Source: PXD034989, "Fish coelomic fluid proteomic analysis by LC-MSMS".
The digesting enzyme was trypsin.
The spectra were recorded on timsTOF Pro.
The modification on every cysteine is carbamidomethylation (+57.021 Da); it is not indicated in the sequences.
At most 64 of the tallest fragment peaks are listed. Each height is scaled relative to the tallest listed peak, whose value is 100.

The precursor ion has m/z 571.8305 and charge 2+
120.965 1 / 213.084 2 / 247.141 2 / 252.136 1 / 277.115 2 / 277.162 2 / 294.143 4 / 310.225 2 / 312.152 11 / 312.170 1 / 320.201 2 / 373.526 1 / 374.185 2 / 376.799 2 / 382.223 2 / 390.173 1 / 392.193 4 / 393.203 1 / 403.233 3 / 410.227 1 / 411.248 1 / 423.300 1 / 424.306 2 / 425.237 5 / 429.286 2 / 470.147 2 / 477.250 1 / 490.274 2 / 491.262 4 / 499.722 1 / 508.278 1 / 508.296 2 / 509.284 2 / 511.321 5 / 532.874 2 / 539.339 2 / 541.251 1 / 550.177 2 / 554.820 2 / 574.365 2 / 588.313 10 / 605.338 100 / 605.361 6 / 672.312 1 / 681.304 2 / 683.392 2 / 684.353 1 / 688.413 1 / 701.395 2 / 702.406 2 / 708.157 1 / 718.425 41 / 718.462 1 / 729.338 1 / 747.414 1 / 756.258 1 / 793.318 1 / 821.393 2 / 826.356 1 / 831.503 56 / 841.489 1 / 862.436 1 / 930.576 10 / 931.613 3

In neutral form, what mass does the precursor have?
First m/z − 1.00728, then × 2: 1141.646 Da.

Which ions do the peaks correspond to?
508.30 → y(4)
605.34 → y(5)
718.43 → y(6)
831.50 → y(7)
930.58 → y(8)
213.08 → b(2)
312.15 → b(3)
425.24 → b(4)
392.19 → y(3)-NH3
490.27 → y(4)-H2O
491.26 → y(4)-NH3
588.31 → y(5)-NH3
701.40 → y(6)-NH3
294.14 → b(3)-H2O
247.14 → int(VF)

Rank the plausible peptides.
DPVLLPVFSR
Est. probability: 99%
Lower-ranked matches: none